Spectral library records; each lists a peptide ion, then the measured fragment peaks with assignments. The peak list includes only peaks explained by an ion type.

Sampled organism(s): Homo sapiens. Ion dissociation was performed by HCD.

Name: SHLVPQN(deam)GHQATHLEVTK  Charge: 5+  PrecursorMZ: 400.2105
110.071 22 immonium H
129.102 22 y(1)-H2O
130.086 12 y(1)-NH3
147.113 13 y(1)
195.088 5 internal GH
225.098 57 b(2)
226.118 7 internal PQ
230.150 4 y(2)-H2O
243.133 4 internal LE
248.160 11 y(2)
251.150 4 internal HL
320.171 8 b(3)-H2O
338.182 100 b(3)
347.229 6 y(3)
363.710 6 y(6)^2
388.543 4 y(10)^3
407.551 8 y(11)^3
409.256 7 a(4)
437.250 51 b(4)
445.893 24 y(12)^3
449.752 4 y(8)^2
476.271 11 y(4)
504.776 4 y(9)-H2O^2
505.273 10 y(9)-NH3^2
520.929 5 y(14)^3
589.356 12 y(5)
610.822 5 y(11)^2
668.332 6 y(12)^2
726.413 5 y(6)
827.461 5 y(7)
P(correct): 0.95

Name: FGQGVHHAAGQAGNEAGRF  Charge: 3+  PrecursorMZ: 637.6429
101.072 28 immonium Q
110.072 17 immonium H
120.082 100 immonium F
177.103 10 a(2)
186.089 11 internal GQ
205.099 14 b(2)
209.105 4 internal HA
243.110 4 internal GQG
275.127 7 internal HH
294.158 5 internal GVH
305.162 4 a(3)
333.158 7 b(3)
379.211 14 y(3)
417.706 7 b(8)^2
450.249 28 y(4)
453.225 11 b(9)^2
466.227 4 y(9)-H2O^2
481.737 10 b(10)^2
537.255 5 b(11)-NH3^2
545.766 28 b(11)^2
561.282 4 y(5)-H2O
579.292 17 y(5)
581.286 11 b(12)^2
626.306 8 b(6)
631.968 6 parent-NH3^3
643.310 9 y(13)^2
693.335 17 y(6)
711.839 12 y(14)^2
733.325 4 y(7)-NH3
750.358 60 y(7)
763.368 7 b(7)
781.374 6 y(16)-NH3^2
789.884 17 y(16)^2
804.371 4 y(8)-NH3
821.396 47 y(8)
834.407 6 b(8)
844.907 4 y(17)-H2O^2
845.402 11 y(17)-NH3^2
873.915 8 y(18)-NH3^2
882.426 19 y(18)^2
905.444 6 b(9)
949.453 5 y(9)
962.465 11 b(10)
989.448 5 y(10)-NH3
1006.476 19 y(10)
1077.514 13 y(11)
1090.525 5 b(11)
1148.552 14 y(12)
1285.611 7 y(13)
P(correct): 0.99